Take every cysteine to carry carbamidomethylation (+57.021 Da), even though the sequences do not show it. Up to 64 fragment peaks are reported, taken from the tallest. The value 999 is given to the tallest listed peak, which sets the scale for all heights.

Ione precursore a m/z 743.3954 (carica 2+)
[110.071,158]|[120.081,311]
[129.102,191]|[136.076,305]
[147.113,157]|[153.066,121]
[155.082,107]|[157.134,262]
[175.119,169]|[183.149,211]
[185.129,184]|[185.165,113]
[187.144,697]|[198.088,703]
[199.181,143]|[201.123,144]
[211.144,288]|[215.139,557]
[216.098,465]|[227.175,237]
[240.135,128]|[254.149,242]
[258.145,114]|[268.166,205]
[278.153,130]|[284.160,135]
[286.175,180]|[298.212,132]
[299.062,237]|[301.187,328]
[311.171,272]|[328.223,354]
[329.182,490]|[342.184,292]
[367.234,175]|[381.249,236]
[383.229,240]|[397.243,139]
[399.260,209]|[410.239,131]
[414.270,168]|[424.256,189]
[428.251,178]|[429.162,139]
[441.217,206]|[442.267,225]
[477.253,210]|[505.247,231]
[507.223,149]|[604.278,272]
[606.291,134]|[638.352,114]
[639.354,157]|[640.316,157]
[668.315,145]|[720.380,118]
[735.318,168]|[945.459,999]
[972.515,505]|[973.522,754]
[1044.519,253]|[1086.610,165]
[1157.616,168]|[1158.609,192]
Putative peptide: GSAILVPLMYYMK, 99%
Modified residues: none | Monoisotopic mass: 1484.7771 Da | Error: -0.6 ppm | Intensity explained: 42% | Bonds covered: 9 of 12 | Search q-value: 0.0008 | Source protein: Cytochrome c1, heme protein, mitochondrial (LOC127371142, A0A8C4ENC9) | Observed mass: 1484.776 Da | Cleavage: one end was not made by the enzyme | Stretches of unproven order: G1-A3, P7-L8
Matched peaks:
129.102	y_1-H2O
136.076	Y immonium
147.113	y_1
198.088	b_3-H2O
216.098	b_3
278.153	y_2
298.212	int. AIL
301.187	a_4
311.171	b_4-H2O
329.182	b_4
342.184	int. PLM
414.270	a_5
424.256	b_5-H2O
441.217	y_3
442.267	b_5
505.247	int. PLMY
604.278	y_4
668.315	int. PLMYY
735.318	y_5
945.459	y_7
1044.519	y_8
1157.616	y_9
1158.609	y_9 13C

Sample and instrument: Source species: Dicentrarchus labrax. Sample conditions: material: liver; time: 85 days of feeding. Cleavage enzyme: trypsin. The spectra were recorded on Q Exactive.